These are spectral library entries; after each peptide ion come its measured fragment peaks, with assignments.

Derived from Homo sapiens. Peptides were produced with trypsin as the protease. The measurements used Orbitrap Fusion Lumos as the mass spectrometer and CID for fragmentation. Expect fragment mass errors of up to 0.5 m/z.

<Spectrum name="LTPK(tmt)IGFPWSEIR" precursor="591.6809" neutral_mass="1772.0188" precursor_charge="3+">
<mz>288.17 289.18 343.37 376.29 377.58 382.91 391.94 394.41 400.29 420.55 437.49 444.30 445.27 467.93 471.20 471.94 473.32 480.13 485.14 488.44 493.80 494.41 504.24 509.88 528.21 529.01 542.44 543.30 544.29 553.08 558.37 559.34 570.73 571.61 574.14 577.31 581.02 583.12 586.08 609.99 642.02 651.51 669.44 670.42 690.34 691.32 729.78 734.95 743.82 787.35 788.36 789.34 800.50 808.63 809.38 810.34 934.44 935.47 986.60 987.62 988.56 991.45 992.46 1105.51</mz>
<intensity>0.200 0.040 0.047 0.045 0.044 0.240 0.163 0.309 0.100 0.056 0.064 0.320 0.099 0.068 0.053 0.063 0.152 0.437 0.063 0.039 0.084 0.083 0.063 0.042 0.050 0.033 0.048 0.156 0.088 0.051 0.135 0.072 1.000 0.047 0.059 0.056 0.045 0.052 0.082 0.038 0.049 0.099 0.188 0.141 0.078 0.062 0.045 0.069 0.333 0.614 0.559 0.069 0.049 0.054 0.051 0.055 0.047 0.046 0.055 0.074 0.038 0.137 0.194 0.033</intensity>
<ion>"y2" "" "" "" "" "b5-H2O 2+" "b5 2+" "y6 2+" "" "" "" "" "" "y7 2+" "" "" "" "" "" "" "b7 2+" "" "y4" "" "" "" "b8 2+" "" "" "" "" "" "" "" "" "" "" "" "" "" "" "" "b4" "" "y5" "" "" "" "b11 2+" "y6" "" "" "" "" "" "" "y7" "" "b7" "" "" "y8" "" ""</ion>
</Spectrum>
Probability correct: 99%